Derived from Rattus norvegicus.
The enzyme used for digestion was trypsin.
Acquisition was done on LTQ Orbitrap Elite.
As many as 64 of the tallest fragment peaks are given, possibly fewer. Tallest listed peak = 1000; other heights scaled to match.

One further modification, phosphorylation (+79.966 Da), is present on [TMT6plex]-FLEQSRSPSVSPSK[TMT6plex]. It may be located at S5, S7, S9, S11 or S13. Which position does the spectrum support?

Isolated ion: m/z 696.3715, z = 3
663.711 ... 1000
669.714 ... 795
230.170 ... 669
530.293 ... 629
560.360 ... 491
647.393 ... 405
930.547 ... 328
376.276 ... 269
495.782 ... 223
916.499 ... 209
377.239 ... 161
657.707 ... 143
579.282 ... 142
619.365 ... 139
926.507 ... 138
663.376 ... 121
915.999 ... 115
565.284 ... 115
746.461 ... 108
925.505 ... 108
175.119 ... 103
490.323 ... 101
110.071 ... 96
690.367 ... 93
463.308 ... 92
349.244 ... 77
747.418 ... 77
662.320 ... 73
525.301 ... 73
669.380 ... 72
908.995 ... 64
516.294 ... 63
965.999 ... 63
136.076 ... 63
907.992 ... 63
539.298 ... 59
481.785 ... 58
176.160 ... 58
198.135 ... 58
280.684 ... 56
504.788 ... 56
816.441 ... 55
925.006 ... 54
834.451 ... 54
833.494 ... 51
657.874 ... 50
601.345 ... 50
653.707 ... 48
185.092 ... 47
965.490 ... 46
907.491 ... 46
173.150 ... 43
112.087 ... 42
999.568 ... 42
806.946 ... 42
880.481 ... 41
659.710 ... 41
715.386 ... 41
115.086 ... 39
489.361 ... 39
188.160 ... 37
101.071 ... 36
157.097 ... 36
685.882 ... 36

On the basis of b6++ at 495.782 and b5 at 834.451, the site that fits is S7, not S5. Judged by b7++ at 579.282, y6 at 833.494 and y7 at 930.547, the fit is to S7 and not to S9. S7 accounts for b7++ at 579.282, y4 at 647.393 and y7 at 930.547, which S11 cannot do. Result: site S7, [TMT6plex]-FLEQSRS[Phospho]PSVSPSK[TMT6plex].

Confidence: 99%
Interpreted peaks:
- y1, 376.276
- y2, 463.308
- y3, 560.360
- y3++, 280.684
- y4, 647.393
- y5, 746.461
- y6, 833.494
- y7, 930.547
- b1, 377.239
- b2, 490.323
- b3, 619.365
- b4, 747.418
- b5, 834.451
- b6++, 495.782
- b7++, 579.282
- y8-H3PO4, 999.568
- y11-H3PO4++, 685.882
- y13-H3PO4++, 806.946
- b5-H2O, 816.441
- b7-H3PO4++, 530.293
- b9-H2O++, 662.320
- b11-H3PO4++, 715.386
- a1, 349.244
- prec-H3PO4+++, 663.711
- prec-H2O+++, 690.367
- int. PS-CO, 157.097
- int. PS, 185.092
- immonium Q, 101.071
- immonium R-NH3, 112.087
- cleaved tag, 230.170